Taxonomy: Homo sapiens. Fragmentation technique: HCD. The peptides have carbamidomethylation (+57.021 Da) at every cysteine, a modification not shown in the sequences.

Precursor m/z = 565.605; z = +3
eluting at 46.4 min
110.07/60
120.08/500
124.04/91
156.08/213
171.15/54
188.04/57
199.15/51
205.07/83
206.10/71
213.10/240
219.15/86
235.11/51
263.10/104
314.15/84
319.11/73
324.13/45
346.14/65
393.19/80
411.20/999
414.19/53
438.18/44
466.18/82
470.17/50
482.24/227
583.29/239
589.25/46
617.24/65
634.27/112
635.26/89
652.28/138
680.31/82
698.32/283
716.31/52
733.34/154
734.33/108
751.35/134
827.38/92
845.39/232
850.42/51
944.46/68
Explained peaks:
  110.07 H immonium
  120.08 F immonium
  156.08 y1
  171.15 internal-VV-CO
  199.15 internal-VV
  205.07 b2
  206.10 y4^2
  213.10 y2
  235.11 internal-FS
  263.10 internal-FD
  314.15 y3
  319.11 b3
  393.19 y4-H2O
  411.20 y4
  414.19 y8-H2O^2
  438.18 a4
  466.18 b4
  482.24 y5
  583.29 y6
  634.27 b6-H2O
  635.26 b6-NH3
  652.28 b6
  680.31 y7-H2O
  698.32 y7
  733.34 b7-H2O
  751.35 b7
  827.38 y8-H2O
  845.39 y8
  850.42 b8
  944.46 y9
Sequences that fit:
- GM[Oxidation]NFSVVVFDTAPTGH - 99%
Share of listed intensity explained: 88%
From protein: ATPase GET3 (GET3, O43681)
Organism: Homo sapiens
Order not fixed by the main ion series: G1-M2, S5-V6